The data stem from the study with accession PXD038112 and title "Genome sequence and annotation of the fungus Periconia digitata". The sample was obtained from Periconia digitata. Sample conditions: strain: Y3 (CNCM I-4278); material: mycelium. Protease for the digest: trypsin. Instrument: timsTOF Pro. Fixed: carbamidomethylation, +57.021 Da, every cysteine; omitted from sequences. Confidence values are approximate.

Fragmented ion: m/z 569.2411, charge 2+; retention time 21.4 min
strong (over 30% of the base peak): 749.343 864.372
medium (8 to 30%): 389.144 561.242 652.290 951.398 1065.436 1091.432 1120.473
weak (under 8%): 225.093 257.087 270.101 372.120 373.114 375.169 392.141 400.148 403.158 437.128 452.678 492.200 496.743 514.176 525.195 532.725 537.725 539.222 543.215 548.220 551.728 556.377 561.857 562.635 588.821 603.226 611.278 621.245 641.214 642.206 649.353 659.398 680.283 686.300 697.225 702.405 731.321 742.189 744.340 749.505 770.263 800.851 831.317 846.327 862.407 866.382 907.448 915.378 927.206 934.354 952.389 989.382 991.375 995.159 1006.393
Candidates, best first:
1. WSDPGDEFGK	99%
PTMs: none; Molecular formula: C51H68N12O18; Calculated monoisotopic mass: 1136.4775 Da; Error: -8.6 ppm; Share of listed intensity explained: 45%; Taxon: Periconia digitata; Precursor neutral mass: 1136.468 Da; Stretches of unproven order: D6-F8
Matched peaks:
749.343: y7+
864.372: y8+
951.398: y9+
652.290: y6+
389.144: b3+
392.141: internal DEF
934.354: b8+
543.215: b5+
991.375: b9+